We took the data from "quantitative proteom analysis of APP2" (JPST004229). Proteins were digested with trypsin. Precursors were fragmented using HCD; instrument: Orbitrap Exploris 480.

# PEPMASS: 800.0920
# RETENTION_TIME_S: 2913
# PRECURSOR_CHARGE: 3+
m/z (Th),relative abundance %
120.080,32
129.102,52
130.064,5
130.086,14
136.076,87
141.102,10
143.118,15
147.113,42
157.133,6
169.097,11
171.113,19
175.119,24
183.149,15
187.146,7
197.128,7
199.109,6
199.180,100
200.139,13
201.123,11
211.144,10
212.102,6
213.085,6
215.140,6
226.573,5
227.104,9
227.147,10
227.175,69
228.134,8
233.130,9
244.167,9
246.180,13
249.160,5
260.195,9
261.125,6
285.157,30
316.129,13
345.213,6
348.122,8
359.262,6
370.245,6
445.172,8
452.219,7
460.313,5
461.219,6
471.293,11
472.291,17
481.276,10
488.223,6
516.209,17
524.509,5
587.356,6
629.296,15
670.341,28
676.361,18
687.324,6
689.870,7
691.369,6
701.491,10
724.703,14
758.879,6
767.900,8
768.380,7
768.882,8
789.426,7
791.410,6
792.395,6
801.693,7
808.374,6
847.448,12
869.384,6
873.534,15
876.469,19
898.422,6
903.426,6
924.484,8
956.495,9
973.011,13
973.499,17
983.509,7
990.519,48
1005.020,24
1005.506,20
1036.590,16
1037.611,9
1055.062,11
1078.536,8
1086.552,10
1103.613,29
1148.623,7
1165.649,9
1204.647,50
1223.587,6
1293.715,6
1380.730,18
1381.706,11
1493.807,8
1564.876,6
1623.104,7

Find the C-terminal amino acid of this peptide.
Lysine, symbol K.

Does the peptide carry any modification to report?
Yes, namely oxidation on M6.

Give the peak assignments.
y1 +K at 147.11 | y2 +V at 246.18 | y3 +I at 359.26 | y4 +T at 460.31 | y6 +KL at 701.49 | y8 +GD at 873.53 | y9 +Y at 1036.59 | y10 +E at 1165.65 | y11 +Q at 1293.72 | y12 +S at 1380.73 | y13 +L at 1493.81 | y14 +A at 1564.88 | y15++ +E at 847.45 | y17++ +AM(ox) at 956.50 | y18++ +P at 1005.02 | y18+++ at 670.34 | y19++ +Y at 1086.55 | y19+++ at 724.70 | b2 +LI at 227.18 | y1-H2O at 129.10 | y1-NH3 at 130.09 | y10-NH3 at 1148.62 | y17-CH4SO++ at 924.48 | y18-CH4SO++ at 973.01 | a2 at 199.18 | internal AM(ox)E at 348.12 | internal PAM(ox)E at 445.17 | internal PAM(ox)EA at 516.21 | internal PAM(ox)EAL at 629.30 | imm. Y at 136.08

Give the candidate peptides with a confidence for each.
LIYPAM(ox)EALSQEYGDKLTIVK
Probability correct: 99%
Lower-ranked matches: none found